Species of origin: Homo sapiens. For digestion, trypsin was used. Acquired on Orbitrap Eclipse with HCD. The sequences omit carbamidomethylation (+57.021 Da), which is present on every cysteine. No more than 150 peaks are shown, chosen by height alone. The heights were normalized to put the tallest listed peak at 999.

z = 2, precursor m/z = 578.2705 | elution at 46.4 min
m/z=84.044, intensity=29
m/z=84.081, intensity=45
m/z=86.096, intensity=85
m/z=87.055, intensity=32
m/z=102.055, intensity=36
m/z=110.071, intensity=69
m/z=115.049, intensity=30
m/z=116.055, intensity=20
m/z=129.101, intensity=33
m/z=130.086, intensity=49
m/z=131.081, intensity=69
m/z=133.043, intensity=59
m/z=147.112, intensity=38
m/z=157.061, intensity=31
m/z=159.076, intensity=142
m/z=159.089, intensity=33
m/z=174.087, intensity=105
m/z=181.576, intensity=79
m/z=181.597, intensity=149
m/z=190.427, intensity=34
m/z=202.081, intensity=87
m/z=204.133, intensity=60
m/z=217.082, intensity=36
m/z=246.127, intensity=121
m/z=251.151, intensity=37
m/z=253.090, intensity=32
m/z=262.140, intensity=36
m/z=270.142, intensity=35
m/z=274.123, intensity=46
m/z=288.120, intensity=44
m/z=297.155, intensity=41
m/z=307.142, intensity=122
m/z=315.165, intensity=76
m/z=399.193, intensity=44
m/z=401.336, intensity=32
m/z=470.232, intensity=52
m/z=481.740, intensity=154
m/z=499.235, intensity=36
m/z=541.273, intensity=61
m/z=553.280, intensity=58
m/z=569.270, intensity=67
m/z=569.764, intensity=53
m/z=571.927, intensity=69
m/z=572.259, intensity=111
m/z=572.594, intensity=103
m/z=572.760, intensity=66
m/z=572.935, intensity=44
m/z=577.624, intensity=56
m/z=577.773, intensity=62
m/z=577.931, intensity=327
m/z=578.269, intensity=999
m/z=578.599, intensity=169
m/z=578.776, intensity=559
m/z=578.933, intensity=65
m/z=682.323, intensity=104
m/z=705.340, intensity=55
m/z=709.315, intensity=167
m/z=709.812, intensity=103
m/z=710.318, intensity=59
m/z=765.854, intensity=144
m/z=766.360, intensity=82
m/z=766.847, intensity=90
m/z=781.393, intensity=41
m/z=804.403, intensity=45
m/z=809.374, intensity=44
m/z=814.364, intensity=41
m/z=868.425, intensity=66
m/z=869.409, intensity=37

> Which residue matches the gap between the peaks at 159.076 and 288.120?
The spacing of 129.044 matches glutamate (E), whose residue mass is 129.043.

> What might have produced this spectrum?
TGESVEFVCK - 99%

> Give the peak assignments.
84.044 Imm-E-H2O; 84.081 Imm-K-NH3; 102.055 Imm-E; 129.101 y(1)-H2O; 130.086 y(1)-NH3; 131.081 a(2); 133.043 Imm-C(cam); 147.112 y(1); 159.076 b(2); 288.120 b(3); 307.142 y(2); 499.235 y(8)(2+); 553.280 y(4); 569.270 parent-H2O(2+); 569.764 parent-NH3(2+); 578.269 parent(2+); 578.776 parent(2+) M+1; 682.323 y(5); 781.393 y(6); 868.425 y(7)

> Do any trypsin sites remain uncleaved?
There are none.